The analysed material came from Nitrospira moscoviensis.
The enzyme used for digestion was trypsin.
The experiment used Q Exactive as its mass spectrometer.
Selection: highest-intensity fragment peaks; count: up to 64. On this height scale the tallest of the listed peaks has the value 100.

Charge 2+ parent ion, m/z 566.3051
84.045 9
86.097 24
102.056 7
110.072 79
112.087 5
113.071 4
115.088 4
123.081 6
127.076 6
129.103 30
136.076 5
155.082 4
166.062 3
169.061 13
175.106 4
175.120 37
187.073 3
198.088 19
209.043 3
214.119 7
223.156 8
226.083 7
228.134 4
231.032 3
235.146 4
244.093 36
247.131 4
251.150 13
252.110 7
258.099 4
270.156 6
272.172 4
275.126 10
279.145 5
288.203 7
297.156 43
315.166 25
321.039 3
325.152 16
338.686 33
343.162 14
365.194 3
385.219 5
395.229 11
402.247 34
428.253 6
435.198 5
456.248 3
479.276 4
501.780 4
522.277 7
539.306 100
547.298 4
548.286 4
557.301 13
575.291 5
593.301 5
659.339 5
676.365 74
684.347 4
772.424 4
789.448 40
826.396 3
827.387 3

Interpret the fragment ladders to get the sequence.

Taking the precursor at m/z 566.3051 with its charge of 2+, we get a neutral mass of 1130.596 Da.

Beginning at water plus a proton (19.018), read the y ions from the C-terminus:
y1 175.120: +156.102 = R
y2 288.203: +113.083 = L/I
y3 402.247: +114.044 = N
y4 539.306: +137.059 = H
y5 676.365: +137.059 = H
y6 789.448: +113.083 = L/I
MH+ exceeds the last y ion by 342.15, corresponding to a stretch that the mass alone does not identify

b series (read from the N-terminus; start 1.007, a proton):
b(n) 187.073: +186.066 = a gap (could be W, or A + D, or E + G, in either order)
b(n) 244.093: +57.020 = G
b(n) 343.162: +99.069 = V
b(n) 456.248: +113.086 = L/I
b(n) 593.301: +137.053 = H

Together the steps give [186.066 Da]GVLHHNLR, with each open stretch written as its mass. Each L may be isoleucine.

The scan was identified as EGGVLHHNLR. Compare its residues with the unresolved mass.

186.066: EG, 186.064 by calculation
Total: 1130.594 Da calculated, 1130.596 Da from the precursor.

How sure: secure
Peaks accounted for:
| m/z | ion |
|---|---|
| 84.045 | Imm-E-18 |
| 86.097 | Imm-L/I |
| 102.056 | a(1) |
| 110.072 | Imm-H |
| 112.087 | Imm-R-17 |
| 169.061 | b(2)-18 |
| 175.120 | y(1) |
| 187.073 | b(2) |
| 214.119 | int GGV |
| 223.156 | int LH-28 |
| 226.083 | b(3)-18 |
| 228.134 | int NL |
| 244.093 | b(3) |
| 247.131 | int HH-28 |
| 251.150 | int LH |
| 252.110 | int HN |
| 275.126 | int HH |
| 288.203 | y(2) |
| 297.156 | b(6)^2 |
| 315.166 | a(4) |
| 325.152 | b(4)-18 |
| 338.686 | y(5)^2 |
| 343.162 | b(4) |
| 365.194 | int HNL |
| 385.219 | y(3)-17 |
| 395.229 | y(6)^2 |
| 402.247 | y(3) |
| 428.253 | a(5) |
| 456.248 | b(5) |
| 501.780 | y(9)^2 |
| 522.277 | y(4)-17 |
| 539.306 | y(4) |
| 557.301 | precursor-18^2 |
| 575.291 | b(6)-18 |
| 593.301 | b(6) |
| 659.339 | y(5)-17 |
| 676.365 | y(5) |
| 772.424 | y(6)-17 |
| 789.448 | y(6) |
| 826.396 | b(8)-18 |
| 827.387 | b(8)-17 |